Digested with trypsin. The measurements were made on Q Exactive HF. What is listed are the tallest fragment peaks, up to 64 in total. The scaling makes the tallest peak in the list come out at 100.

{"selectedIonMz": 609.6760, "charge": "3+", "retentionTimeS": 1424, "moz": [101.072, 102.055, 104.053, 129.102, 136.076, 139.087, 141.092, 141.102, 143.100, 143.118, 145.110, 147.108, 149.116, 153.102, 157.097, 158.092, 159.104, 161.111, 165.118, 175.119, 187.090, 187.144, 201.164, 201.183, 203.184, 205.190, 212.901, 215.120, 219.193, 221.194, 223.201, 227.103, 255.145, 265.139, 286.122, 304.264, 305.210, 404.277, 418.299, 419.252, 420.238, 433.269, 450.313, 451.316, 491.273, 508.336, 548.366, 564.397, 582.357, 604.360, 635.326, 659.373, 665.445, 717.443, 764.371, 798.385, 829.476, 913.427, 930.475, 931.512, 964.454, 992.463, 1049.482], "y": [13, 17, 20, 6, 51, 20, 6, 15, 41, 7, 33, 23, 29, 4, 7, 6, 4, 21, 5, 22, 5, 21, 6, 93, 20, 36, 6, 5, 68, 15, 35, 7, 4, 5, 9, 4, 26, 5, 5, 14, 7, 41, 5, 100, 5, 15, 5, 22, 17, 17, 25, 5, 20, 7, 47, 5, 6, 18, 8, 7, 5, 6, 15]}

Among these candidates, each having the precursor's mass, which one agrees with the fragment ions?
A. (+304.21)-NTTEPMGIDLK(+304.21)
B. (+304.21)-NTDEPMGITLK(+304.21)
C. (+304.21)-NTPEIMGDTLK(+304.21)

Answer: B

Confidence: 99%
Peak labels: 102.055 [imm(E)]; 104.053 [imm(M)]; 286.122 [PMG internal]; 305.210 [cleaved tag]; 419.252 [b1]; 451.316 [y1]; 564.397 [y2]; 635.326 [b3]; 665.445 [y3]; 764.371 [b4]; 992.463 [b6]; 1049.482 [b7]